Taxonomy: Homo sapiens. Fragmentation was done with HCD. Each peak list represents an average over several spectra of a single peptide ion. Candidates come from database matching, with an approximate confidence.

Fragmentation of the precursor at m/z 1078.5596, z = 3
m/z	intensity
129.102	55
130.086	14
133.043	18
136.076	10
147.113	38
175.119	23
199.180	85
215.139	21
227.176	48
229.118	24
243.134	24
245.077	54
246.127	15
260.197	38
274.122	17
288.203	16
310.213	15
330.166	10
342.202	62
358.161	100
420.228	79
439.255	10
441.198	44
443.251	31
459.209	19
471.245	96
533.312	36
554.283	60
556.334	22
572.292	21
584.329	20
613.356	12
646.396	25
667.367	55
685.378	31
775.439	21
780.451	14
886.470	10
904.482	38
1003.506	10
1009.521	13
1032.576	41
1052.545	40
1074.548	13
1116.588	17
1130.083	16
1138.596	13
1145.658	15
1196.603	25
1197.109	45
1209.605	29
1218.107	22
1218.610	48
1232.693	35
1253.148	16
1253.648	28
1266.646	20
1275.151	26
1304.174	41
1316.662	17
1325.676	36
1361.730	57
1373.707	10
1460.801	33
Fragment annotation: y1 +K 147.113, y2 +L 260.197, y3 +C[Carbamidomethyl] 420.228, y4 +I 533.312, y5 +L 646.396, y6 +E 775.439, y7 +E 904.482, y18^2 1074.548, y19^2 +K 1138.596, y20^2 +C[Carbamidomethyl] 1218.610, y21^2 +L 1275.151, y22^2 +T 1325.676, b2 +IL 227.176, b3 +D 342.202, b4 +E 471.245, b5 +L 584.329, b6 +T 685.378, y1-18 129.102, y1-17 130.086, y7-18 886.470, y19-17^2 1130.083, y20-18^2 1209.605, y21-17^2 1266.646, y22-18^2 1316.662, y23-17^2 1373.707, b6-18 667.367, b7-18 780.451, a2 199.180, a4 443.251, a5 556.334, internal LT 215.139, internal LD 229.118, internal EL 243.134, internal DE 245.077, internal LC[Carbamidomethyl]-28 246.127, internal LC[Carbamidomethyl] 274.122, internal LES 330.166, internal LDE 358.161, internal DELT 459.209, immonium C(cam) 133.043
Proposed peptide: ILDELTLC[Carbamidomethyl]KSDLESQVESLREELIC[Carbamidomethyl]LK
Assignment confidence: confident
Chemical formula: C138H237N35O49S2; Share of listed intensity explained: 68%; Protein match: Keratin, type I cuticular Ha4 (KRT34, O76011); Position in protein: 165-191; Residues whose order the peaks leave open: S10-R20